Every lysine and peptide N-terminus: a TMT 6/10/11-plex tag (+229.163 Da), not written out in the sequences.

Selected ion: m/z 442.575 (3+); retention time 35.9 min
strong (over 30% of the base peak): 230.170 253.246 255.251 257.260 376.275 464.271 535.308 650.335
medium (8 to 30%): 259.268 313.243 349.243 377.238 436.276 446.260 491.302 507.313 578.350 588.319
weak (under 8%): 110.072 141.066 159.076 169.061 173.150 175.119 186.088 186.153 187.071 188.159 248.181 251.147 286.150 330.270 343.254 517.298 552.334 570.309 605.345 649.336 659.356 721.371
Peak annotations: {"141.066": "SA-H2O internal", "159.076": "SA internal", "186.088": "AN internal", "187.071": "AD internal", "230.170": "whole tag", "349.243": "a1", "376.275": "y1", "377.238": "b1", "436.276": "a2", "446.260": "b2-H2O", "464.271": "b2", "491.302": "y2", "507.313": "a3", "517.298": "b3-H2O", "535.308": "b3", "588.319": "y3-NH3", "605.345": "y3", "650.335": "b4", "659.356": "y4-NH3", "721.371": "b5"}
Interpretation: FSADANDK (prob. 99%)
Modified residues: only the fixed ones; Chemical formula: C52[13C]8H94N12[15N]2O19; Calculated mass: 1324.7029 Da; Explained intensity: 67%; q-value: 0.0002; From protein: Phosphoglycerate kinase (KIW84_010284, A0A9D5BBA5); Protein positions: 371-378; Taxon: Pisum sativum; Observed mass: 1324.703 Da; Residues whose order the peaks leave open: none

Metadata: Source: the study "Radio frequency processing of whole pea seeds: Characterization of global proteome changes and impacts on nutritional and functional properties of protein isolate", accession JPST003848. The sample material stems from Lathyrus oleraceus subsp. oleraceus. Sample details: material: seed protein isolate. The digesting enzyme was trypsin. Recorded on Q Exactive.